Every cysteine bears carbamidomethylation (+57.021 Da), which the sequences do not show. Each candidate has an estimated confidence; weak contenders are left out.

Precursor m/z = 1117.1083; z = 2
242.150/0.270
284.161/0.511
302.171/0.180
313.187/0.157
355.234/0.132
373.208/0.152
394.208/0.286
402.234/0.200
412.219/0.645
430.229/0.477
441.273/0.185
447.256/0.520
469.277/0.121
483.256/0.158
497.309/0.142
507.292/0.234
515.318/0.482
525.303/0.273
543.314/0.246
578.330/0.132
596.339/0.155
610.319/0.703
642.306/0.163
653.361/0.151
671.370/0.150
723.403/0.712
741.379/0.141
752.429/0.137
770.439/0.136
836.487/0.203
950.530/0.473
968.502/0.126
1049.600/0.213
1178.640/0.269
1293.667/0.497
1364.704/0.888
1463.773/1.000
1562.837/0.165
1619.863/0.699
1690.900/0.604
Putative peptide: STLAGIAGVVADEVNILYGGSVK (firm)
Modified residues: none | Error: +0.8 ppm | Share of listed intensity explained: 87% | Order taken from the database: S1-L3, G19-K23
Assigned peaks:
447.256,y5
610.319,y6
723.403,y7
836.487,y8
950.530,y9
1049.600,y10
1178.640,y11
1293.667,y12
1364.704,y13
1463.773,y14
1562.837,y15
1619.863,y16
1690.900,y17
302.171,b3
373.208,b4
430.229,b5
543.314,b6
671.370,b8
770.439,b9
284.161,b3-H2O
412.219,b5-H2O
525.303,b6-H2O
596.339,b7-H2O
653.361,b8-H2O
752.429,b9-H2O
402.234,a5
515.318,a6
242.150,internal LAG
313.187,internal AGIA
355.234,internal LAGI

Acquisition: Enzyme used for proteolysis: trypsin. Which instrument and fragmentation? Orbitrap Exploris 480 and HCD.